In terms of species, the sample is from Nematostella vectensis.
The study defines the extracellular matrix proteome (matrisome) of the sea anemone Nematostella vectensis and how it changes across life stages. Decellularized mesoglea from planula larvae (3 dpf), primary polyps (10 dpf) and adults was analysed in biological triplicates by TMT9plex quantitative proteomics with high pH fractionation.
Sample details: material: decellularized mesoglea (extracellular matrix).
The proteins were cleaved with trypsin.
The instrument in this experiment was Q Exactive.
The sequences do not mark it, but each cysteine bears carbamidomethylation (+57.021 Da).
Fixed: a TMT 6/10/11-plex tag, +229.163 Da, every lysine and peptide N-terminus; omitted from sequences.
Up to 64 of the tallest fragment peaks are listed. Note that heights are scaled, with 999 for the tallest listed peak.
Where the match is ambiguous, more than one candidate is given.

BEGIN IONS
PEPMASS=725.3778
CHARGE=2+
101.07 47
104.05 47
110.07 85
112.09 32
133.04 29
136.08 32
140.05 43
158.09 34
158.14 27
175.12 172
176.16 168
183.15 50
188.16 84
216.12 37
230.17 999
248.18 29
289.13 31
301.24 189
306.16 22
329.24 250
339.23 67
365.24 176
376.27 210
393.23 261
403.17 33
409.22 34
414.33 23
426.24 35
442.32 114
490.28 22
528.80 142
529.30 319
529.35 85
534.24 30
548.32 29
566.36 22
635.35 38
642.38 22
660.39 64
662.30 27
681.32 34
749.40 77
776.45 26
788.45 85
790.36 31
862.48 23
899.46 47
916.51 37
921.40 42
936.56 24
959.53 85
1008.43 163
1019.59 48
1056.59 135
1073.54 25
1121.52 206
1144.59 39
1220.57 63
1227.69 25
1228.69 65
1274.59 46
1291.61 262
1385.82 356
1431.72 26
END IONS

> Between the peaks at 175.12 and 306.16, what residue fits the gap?
Taking the difference yields 131.04, in agreement with methionine (M), residue mass 131.04.

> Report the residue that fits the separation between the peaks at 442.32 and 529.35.
Delta = 87.03; match: serine (S) (residue mass 87.03).

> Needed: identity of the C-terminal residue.
Arginine (R)

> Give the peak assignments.
175.12 → y1 +R
306.16 → y2 +M
534.24 → y5 +GGN
662.30 → y6 +Q
790.36 → y7 +Q
921.40 → y8 +M
1008.43 → y9 +S
1121.52 → y10 +I
329.24 → b1 +V
442.32 → b2 +I
529.35 → b3 +S
660.39 → b4 +M
788.45 → b5 +Q
916.51 → b6 +Q
1144.59 → b9 +GGN
158.09 → y1-NH3
289.13 → y2-NH3
403.17 → y3-NH3
642.38 → b4-H2O
301.24 → a1
414.33 → a2
101.07 → imm. Q
104.05 → imm. M
112.09 → imm. R-NH3
230.17 → tag ion

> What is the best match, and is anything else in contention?
VISMQQGGNMR (prob. 0.99)

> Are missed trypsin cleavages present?
None present.

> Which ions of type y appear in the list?
y1, y2, y5, y6, y7, y8, y9 and y10.